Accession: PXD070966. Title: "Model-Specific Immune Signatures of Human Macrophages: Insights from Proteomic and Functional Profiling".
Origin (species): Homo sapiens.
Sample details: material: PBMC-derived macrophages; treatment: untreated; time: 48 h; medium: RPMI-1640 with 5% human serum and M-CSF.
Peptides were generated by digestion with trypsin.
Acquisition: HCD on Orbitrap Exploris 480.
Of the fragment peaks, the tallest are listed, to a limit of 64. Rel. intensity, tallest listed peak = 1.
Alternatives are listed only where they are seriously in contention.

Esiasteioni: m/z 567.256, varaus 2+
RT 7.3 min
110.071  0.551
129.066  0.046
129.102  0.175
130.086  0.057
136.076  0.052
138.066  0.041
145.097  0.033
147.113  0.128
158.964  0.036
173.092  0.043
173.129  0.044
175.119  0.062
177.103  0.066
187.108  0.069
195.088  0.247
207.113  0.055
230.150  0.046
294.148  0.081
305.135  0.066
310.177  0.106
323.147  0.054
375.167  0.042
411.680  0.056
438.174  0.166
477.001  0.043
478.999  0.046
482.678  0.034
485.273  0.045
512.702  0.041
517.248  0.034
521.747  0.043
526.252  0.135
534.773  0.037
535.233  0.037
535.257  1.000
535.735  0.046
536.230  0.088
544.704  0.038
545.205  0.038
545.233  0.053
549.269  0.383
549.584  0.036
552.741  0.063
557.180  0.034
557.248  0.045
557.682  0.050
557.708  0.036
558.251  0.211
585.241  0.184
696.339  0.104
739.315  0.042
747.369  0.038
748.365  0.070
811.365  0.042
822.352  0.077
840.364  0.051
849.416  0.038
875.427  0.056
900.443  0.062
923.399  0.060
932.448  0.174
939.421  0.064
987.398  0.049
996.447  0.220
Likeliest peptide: HGQDFPGTM(+15.99)K [99%]
PTMs: oxidation on M9 | Calculated mass: 1132.4971 Da | Matched intensity: 71% | Protein match: Proto-oncogene vav (VAV1, P15498) | Location: 567-576 | Order taken from the database: P6-G7
Assigned peaks: 147.11 y1, 294.15 y2, 549.27 y5, 696.34 y6, 811.37 y7, 939.42 y8, 996.45 y9, 195.09 b2, 323.15 b3, 438.17 b4, 585.24 b5, 739.32 b7, 840.36 b8, 987.40 b9, 129.10 y1-H2O, 130.09 y1-NH3, 230.15 y2-CH4SO, 485.27 y5-CH4SO, 747.37 y7-CH4SO, 875.43 y8-CH4SO, 932.45 y9-CH4SO, 305.14 b3-H2O, 822.35 b8-H2O, 411.68 b8-H2O++, 923.40 b9-CH4SO, 557.25 a5, 535.26 parent-CH4SO++, 558.25 parent-H2O++, 110.07 imm(H)